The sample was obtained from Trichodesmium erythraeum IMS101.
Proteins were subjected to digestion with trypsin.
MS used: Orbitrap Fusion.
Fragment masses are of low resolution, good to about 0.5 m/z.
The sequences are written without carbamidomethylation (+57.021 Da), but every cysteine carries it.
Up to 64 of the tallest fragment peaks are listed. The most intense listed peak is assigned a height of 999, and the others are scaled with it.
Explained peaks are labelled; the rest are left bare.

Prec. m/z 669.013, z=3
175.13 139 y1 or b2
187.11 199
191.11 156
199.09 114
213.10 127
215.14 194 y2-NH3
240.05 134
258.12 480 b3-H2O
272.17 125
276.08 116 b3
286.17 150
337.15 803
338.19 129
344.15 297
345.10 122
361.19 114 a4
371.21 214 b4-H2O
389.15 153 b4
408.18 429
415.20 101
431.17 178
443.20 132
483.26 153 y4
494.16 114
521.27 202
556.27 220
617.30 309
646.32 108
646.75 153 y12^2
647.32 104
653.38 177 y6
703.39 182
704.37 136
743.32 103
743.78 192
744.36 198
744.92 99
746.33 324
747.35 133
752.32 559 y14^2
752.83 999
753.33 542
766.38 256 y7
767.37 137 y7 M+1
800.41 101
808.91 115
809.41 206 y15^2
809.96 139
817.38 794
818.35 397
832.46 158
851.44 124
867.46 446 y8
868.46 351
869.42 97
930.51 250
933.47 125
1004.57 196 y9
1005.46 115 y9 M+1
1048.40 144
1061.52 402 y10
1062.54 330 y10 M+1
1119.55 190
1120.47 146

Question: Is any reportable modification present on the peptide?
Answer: The answer is no.

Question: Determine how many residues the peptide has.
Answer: The peptide is 19 residues long.

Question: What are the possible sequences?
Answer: SSTIIPDMVGHTIAVHNGR
Confidence: 0.99

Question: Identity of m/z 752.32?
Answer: The identity of the m/z 752.32 peak is y14^2: the last 14 residues (PDMVGHTIAVHNGR), charge 2+.

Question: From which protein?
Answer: Small ribosomal subunit protein uS19 (rpsS, Q110B1), residues 37 to 55.